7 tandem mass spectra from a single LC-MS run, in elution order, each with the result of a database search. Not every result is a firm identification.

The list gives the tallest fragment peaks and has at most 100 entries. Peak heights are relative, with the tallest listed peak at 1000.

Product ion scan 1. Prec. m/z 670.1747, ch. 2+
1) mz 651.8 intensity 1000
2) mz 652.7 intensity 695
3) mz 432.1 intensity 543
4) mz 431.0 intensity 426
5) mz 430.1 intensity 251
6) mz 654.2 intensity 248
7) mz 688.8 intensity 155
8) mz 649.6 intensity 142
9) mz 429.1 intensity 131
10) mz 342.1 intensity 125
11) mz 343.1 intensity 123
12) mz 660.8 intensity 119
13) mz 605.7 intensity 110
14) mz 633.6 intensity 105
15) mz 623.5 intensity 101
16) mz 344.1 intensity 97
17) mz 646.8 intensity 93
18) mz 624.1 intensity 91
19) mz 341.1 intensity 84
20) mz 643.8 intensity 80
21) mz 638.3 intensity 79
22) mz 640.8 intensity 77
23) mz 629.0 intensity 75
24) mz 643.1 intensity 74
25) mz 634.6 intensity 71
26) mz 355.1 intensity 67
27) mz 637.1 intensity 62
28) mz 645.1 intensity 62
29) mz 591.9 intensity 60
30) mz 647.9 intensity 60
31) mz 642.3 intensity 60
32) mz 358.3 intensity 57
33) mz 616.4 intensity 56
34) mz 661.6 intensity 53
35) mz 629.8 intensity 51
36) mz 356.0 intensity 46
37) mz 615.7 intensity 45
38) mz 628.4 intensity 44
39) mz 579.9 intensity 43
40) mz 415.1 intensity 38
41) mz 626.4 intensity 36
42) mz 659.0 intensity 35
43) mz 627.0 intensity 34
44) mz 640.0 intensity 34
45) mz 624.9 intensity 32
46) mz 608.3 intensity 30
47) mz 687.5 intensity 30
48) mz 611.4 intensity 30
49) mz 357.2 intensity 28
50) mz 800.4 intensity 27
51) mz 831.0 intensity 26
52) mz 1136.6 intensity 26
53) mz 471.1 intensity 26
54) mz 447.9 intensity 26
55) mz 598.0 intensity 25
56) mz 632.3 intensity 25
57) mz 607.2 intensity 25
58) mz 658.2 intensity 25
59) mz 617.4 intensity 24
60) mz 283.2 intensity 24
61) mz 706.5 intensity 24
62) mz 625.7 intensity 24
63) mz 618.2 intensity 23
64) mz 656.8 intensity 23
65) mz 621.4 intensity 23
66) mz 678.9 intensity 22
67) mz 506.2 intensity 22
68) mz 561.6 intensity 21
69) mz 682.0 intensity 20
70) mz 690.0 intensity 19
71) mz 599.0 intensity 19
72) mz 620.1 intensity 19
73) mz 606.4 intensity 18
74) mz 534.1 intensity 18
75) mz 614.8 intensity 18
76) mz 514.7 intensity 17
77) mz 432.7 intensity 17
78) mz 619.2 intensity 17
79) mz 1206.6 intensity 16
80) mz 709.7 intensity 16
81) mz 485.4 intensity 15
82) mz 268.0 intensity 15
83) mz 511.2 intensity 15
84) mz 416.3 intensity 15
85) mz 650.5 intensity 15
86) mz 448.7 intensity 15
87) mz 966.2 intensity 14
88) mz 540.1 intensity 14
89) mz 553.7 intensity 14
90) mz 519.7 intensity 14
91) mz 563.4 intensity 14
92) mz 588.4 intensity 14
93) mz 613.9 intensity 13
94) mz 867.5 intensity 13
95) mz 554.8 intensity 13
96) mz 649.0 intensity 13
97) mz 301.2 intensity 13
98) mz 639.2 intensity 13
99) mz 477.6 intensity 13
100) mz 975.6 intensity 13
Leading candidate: unidentified

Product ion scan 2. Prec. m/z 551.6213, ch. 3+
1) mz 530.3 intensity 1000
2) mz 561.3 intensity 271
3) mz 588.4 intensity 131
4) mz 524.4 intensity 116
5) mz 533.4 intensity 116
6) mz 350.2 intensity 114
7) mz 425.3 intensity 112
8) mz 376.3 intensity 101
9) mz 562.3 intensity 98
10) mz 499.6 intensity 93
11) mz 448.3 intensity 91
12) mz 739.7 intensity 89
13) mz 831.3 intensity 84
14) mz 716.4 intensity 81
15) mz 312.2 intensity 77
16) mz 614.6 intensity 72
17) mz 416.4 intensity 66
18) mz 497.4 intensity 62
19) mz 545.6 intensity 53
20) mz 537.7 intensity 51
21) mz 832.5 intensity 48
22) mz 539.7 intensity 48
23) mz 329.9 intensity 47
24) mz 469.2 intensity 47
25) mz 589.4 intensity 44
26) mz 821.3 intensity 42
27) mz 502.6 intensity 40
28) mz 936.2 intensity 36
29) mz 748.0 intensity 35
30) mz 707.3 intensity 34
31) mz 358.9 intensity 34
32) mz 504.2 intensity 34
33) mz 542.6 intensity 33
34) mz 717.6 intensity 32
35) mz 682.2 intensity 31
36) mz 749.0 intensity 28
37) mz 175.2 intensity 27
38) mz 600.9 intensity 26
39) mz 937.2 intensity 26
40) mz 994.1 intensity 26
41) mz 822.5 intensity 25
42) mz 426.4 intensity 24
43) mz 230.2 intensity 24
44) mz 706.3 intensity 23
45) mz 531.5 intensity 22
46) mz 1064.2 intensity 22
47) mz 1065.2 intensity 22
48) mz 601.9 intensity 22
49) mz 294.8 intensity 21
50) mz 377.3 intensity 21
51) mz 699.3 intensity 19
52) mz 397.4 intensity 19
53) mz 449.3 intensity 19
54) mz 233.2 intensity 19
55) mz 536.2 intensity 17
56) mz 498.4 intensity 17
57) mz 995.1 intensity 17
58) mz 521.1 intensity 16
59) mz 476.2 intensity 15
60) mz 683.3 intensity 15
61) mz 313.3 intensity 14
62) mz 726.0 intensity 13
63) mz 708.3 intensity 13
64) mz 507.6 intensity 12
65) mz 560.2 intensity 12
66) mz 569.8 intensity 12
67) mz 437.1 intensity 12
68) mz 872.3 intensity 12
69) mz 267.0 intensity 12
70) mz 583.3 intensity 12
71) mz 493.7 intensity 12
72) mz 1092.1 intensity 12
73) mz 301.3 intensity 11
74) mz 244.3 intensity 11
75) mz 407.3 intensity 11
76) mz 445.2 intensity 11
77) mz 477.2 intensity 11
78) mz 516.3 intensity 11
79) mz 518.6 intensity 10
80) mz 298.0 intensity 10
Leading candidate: unidentified

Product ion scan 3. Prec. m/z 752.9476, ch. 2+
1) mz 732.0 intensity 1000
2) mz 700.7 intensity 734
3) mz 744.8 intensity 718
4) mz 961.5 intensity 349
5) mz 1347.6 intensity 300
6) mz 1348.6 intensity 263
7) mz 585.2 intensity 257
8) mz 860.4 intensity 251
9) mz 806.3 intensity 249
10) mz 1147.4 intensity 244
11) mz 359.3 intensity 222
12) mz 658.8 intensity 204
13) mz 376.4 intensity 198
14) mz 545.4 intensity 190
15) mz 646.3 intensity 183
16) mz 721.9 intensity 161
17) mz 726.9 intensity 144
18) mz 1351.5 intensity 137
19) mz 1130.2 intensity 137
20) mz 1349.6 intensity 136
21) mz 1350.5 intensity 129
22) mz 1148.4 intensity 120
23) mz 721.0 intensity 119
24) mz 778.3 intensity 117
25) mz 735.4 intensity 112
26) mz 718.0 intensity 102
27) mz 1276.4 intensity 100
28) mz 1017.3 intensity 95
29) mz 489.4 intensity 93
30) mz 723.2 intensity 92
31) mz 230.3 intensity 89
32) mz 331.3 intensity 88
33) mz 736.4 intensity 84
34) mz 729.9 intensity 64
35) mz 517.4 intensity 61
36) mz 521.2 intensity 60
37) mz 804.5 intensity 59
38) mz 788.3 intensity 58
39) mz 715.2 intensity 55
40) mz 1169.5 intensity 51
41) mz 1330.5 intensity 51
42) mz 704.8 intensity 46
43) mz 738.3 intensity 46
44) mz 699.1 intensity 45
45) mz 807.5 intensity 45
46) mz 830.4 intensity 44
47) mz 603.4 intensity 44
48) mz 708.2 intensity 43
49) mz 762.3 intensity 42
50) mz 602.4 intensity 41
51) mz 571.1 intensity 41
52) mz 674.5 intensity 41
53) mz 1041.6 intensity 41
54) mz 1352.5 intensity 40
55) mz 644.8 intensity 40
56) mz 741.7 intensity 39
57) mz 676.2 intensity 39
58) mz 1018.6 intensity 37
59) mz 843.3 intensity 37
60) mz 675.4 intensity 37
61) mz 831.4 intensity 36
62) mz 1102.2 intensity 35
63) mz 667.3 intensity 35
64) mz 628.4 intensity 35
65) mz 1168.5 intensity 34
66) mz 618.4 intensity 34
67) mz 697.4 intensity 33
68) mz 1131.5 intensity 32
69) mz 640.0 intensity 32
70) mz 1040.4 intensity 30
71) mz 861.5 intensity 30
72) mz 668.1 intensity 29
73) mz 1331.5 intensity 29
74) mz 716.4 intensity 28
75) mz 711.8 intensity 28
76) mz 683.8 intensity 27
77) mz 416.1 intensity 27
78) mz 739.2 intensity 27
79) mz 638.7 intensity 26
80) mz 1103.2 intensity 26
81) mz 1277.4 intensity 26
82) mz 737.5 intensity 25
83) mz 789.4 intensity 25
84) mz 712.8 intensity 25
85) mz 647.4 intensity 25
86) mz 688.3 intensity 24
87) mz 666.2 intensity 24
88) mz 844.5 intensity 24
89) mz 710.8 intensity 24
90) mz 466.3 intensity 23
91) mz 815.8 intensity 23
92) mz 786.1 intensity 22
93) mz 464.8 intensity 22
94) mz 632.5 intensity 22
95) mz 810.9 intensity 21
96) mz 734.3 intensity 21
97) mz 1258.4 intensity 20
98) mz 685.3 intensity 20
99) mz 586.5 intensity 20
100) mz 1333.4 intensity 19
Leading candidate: no reliable match

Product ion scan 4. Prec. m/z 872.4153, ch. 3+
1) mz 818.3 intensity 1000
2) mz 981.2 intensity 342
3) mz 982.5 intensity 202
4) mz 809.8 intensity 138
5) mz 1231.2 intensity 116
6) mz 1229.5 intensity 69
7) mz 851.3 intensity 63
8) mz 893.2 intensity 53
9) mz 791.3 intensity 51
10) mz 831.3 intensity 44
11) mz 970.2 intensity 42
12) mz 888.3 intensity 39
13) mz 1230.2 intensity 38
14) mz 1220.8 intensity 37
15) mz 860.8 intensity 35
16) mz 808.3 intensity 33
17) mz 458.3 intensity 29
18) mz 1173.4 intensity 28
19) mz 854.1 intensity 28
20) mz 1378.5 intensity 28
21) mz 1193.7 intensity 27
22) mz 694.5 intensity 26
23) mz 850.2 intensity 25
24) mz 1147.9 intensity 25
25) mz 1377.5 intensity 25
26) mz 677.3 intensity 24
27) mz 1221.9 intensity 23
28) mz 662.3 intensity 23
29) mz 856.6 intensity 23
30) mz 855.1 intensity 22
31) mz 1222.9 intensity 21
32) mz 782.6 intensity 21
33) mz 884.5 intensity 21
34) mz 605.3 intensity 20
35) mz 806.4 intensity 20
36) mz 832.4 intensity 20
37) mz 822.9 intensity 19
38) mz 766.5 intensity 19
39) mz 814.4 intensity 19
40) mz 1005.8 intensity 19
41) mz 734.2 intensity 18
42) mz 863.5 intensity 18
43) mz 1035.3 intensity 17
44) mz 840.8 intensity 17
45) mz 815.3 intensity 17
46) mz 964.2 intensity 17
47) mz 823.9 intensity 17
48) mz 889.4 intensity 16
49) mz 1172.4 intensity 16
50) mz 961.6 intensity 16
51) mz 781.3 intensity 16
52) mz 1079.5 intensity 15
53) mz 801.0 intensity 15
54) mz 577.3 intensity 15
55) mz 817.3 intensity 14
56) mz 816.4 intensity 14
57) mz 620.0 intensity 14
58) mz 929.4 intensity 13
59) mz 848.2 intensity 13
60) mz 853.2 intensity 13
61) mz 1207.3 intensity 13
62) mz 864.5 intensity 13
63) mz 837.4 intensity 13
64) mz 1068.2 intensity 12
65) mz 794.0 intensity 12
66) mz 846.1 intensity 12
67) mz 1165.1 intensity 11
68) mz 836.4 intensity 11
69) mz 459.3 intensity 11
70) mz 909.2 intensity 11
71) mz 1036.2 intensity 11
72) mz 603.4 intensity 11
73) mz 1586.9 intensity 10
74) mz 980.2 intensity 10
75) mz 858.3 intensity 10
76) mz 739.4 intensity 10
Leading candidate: no reliable match

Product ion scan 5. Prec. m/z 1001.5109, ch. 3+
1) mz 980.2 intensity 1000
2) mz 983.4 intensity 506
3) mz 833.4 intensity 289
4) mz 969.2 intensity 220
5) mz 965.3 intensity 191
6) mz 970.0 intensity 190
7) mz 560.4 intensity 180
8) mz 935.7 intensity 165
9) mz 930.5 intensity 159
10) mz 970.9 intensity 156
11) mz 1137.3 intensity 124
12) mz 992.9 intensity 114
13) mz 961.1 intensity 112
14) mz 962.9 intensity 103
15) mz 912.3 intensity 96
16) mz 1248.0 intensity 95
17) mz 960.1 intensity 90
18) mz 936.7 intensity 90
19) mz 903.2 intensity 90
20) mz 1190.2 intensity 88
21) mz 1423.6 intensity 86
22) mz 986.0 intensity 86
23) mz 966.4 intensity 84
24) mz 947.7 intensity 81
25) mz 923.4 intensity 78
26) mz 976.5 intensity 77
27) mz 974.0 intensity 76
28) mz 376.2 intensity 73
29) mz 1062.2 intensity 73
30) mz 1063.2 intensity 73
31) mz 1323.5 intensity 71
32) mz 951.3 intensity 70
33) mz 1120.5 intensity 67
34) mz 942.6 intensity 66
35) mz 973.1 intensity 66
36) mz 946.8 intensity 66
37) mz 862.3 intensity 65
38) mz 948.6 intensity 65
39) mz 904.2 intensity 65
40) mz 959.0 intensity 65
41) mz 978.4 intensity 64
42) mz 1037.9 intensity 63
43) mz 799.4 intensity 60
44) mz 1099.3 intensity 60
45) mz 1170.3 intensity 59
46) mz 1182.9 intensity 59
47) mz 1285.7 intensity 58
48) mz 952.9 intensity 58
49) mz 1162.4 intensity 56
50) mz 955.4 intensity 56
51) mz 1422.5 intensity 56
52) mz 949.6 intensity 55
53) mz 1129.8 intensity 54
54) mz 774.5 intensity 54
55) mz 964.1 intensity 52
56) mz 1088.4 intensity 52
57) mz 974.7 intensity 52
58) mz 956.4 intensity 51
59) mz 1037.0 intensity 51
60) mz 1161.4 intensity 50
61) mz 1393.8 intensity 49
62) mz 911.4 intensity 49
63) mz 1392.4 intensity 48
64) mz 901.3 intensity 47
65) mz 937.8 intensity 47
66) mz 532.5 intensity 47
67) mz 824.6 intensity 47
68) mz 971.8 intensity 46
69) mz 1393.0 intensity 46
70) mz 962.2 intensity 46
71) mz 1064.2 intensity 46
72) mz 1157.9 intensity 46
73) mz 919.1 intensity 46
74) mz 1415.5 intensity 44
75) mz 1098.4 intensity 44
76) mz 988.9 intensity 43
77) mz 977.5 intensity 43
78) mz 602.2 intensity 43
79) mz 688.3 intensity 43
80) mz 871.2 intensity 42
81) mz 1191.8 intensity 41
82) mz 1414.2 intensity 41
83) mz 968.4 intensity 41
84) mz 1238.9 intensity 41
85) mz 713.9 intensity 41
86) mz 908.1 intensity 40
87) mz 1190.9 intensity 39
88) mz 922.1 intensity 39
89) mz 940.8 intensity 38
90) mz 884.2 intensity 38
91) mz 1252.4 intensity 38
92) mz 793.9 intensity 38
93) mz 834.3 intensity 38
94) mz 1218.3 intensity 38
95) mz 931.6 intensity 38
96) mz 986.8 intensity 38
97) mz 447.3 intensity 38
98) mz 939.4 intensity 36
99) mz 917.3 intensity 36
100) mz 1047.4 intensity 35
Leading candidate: unknown

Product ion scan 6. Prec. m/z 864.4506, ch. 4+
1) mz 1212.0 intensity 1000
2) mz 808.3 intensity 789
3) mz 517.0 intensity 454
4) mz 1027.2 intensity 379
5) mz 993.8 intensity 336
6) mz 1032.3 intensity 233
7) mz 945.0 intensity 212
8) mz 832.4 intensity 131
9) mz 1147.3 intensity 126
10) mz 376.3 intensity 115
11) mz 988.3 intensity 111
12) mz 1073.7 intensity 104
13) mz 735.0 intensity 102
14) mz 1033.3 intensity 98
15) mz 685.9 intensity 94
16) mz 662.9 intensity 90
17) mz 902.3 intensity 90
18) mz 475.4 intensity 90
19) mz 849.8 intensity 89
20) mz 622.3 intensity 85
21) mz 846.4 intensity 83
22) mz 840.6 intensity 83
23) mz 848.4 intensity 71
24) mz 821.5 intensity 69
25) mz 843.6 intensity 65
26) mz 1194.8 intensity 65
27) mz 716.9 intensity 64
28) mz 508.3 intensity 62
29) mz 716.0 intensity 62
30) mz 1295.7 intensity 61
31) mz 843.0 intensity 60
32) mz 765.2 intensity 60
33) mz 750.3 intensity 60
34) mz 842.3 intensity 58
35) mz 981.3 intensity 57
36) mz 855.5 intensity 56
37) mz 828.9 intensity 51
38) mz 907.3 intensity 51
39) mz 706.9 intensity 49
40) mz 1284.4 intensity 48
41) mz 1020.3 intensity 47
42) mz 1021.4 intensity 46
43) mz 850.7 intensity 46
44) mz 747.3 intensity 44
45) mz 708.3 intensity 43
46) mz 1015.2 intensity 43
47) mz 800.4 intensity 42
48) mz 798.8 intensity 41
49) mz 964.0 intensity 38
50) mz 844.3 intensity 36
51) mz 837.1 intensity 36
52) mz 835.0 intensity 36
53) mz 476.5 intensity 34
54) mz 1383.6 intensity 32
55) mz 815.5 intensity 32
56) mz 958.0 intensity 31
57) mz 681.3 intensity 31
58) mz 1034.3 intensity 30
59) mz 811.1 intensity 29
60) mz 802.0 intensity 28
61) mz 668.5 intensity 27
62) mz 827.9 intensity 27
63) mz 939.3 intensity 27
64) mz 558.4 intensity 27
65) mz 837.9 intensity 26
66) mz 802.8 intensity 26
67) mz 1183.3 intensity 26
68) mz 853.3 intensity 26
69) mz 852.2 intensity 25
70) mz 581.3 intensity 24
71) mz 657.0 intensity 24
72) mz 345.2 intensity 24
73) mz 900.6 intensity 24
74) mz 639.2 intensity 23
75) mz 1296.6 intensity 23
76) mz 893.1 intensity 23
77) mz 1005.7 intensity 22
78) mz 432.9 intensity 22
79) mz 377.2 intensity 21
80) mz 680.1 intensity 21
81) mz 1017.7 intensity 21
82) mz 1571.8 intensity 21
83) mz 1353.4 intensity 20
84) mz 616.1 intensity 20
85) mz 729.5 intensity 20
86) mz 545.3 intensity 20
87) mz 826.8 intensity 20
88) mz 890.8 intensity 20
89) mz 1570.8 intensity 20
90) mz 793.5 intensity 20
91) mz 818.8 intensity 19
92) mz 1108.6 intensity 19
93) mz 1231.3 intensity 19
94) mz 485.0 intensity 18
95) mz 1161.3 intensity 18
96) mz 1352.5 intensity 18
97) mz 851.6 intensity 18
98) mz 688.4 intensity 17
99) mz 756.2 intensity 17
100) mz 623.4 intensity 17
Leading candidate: unidentified

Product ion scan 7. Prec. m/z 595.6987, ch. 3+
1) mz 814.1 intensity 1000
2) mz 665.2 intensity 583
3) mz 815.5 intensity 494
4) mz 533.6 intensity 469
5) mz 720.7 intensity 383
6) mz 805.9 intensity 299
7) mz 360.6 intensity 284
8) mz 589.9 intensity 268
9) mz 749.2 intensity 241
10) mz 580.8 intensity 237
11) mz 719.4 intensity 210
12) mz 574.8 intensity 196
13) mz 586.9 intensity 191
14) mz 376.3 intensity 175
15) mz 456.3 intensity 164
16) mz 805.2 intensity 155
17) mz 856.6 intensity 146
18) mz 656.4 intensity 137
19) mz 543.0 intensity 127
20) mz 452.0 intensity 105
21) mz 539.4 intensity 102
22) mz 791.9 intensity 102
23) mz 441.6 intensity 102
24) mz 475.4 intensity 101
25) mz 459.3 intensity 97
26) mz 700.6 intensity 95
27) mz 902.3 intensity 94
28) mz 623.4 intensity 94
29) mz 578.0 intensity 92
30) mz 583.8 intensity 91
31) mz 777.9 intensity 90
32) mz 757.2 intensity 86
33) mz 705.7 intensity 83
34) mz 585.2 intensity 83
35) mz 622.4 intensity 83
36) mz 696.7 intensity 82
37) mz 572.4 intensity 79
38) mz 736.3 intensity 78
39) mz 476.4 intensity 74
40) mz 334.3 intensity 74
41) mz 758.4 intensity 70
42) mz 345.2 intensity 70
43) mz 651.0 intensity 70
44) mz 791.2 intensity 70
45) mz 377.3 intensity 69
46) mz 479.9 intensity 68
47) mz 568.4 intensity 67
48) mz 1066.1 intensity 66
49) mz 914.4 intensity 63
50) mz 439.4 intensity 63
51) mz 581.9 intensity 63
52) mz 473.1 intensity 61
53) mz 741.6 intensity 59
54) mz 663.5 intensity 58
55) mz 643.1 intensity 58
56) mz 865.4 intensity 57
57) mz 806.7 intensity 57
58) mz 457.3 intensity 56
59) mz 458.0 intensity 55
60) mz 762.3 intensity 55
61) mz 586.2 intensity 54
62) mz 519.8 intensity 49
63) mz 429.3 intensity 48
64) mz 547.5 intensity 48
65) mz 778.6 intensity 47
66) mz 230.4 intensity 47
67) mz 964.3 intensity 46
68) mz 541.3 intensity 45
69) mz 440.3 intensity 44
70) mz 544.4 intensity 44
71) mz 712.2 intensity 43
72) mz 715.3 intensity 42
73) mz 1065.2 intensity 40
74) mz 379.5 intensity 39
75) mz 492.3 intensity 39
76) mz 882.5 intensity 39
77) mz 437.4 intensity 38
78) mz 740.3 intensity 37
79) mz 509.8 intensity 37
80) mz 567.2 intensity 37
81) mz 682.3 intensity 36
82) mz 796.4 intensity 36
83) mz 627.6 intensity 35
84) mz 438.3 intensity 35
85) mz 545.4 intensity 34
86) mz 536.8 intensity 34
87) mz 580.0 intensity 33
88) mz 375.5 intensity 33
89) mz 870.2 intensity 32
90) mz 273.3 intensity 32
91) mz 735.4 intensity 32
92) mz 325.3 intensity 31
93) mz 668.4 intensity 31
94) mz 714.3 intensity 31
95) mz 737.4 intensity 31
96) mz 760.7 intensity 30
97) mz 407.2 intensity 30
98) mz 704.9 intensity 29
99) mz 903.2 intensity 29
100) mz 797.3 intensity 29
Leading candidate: not identified

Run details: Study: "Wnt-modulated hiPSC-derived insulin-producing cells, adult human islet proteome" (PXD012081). Derived from Homo sapiens. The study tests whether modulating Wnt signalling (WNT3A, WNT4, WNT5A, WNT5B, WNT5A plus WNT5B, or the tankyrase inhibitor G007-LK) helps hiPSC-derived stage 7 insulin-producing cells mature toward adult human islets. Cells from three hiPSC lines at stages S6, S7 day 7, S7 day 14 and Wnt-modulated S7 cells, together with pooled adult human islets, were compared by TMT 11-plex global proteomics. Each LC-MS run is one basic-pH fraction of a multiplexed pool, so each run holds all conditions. Proteolysis: trypsin. The peptide ions were fragmented by CID; the mass spectrometer was Orbitrap Fusion. Low-resolution MS/MS; allow 0.5 m/z on fragment masses.